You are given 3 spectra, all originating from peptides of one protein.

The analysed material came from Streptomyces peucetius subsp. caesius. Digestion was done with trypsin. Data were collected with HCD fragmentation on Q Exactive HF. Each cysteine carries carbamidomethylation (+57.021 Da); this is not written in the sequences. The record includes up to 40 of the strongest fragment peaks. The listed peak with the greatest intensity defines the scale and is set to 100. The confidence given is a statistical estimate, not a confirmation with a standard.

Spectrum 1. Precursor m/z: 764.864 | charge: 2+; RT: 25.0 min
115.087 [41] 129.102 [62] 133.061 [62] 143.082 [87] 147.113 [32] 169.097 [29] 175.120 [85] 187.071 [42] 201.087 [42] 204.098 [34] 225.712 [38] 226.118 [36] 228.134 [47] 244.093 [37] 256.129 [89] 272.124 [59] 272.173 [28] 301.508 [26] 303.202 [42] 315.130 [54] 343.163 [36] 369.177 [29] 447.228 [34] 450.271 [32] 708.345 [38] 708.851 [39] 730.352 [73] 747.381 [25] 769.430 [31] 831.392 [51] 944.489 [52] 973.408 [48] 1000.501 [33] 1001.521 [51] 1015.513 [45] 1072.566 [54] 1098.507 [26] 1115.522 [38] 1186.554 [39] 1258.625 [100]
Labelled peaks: y1 = 133.06 | y2 = 204.10 | y8 = 769.43 | y10 = 1000.50 | y11 = 1115.52 | y12 = 1186.55 | b2 = 143.08 | b3 = 272.12 | b4 = 343.16 | b10 = 973.41 | y2-NH3 = 187.07 | y11-NH3 = 1098.51 | a2 = 115.09
Interpretation: AAEAADCAGRPLAAAN (confidence 0.99)

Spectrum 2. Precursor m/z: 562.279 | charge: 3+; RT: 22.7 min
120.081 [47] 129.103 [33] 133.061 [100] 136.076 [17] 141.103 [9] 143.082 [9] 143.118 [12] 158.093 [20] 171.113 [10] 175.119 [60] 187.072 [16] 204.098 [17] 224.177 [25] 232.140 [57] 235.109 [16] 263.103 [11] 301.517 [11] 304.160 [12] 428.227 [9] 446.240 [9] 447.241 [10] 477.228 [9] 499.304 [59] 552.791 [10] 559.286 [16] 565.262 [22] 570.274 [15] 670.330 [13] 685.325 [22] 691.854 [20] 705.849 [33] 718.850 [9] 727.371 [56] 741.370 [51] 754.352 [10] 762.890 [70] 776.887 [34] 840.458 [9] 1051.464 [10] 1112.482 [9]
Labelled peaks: y1 = 133.06 | y2 = 204.10 | y9 = 840.46 | b4 = 428.23 | b7 = 685.33 | b11^2 = 565.26 | b13^2 = 670.33 | b14^2 = 705.85 | b15^2 = 741.37 | b16^2 = 776.89 | y2-NH3 = 187.07 | b11-NH3 = 1112.48
Interpretation: RAAEAADCAGRPLAAAN (confidence 0.99)

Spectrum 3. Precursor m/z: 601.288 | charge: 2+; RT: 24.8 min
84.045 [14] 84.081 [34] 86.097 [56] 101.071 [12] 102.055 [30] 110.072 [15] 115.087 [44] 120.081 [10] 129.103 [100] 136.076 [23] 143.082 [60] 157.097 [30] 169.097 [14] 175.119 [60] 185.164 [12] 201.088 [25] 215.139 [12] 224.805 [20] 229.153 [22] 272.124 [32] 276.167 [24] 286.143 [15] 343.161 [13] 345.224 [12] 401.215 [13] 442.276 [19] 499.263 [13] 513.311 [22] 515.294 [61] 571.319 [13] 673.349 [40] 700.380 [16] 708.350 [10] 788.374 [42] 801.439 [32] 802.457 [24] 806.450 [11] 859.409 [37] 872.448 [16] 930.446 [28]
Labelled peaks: y2 = 229.15 | y4 = 442.28 | y5 = 513.31 | y6 = 673.35 | y7 = 788.37 | y8 = 859.41 | y9 = 930.45 | b2 = 143.08 | b3 = 272.12 | b4 = 343.16 | a2 = 115.09 | immonium E-H2O = 84.05 | immonium L/I = 86.10 | immonium E = 102.06
Interpretation: AAEAADCAGRPL (confidence 0.99)

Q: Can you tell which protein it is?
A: SalK (OGH68_14355, A0ABY6I6C0).

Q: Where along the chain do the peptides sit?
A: RAAEAADCAGRPLAAAN (133-149), AAEAADCAGRPL (134-145), AAEAADCAGRPLAAAN (134-149).

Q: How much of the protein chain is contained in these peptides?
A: The protein has 297 residues and they cover 17 of them (6%).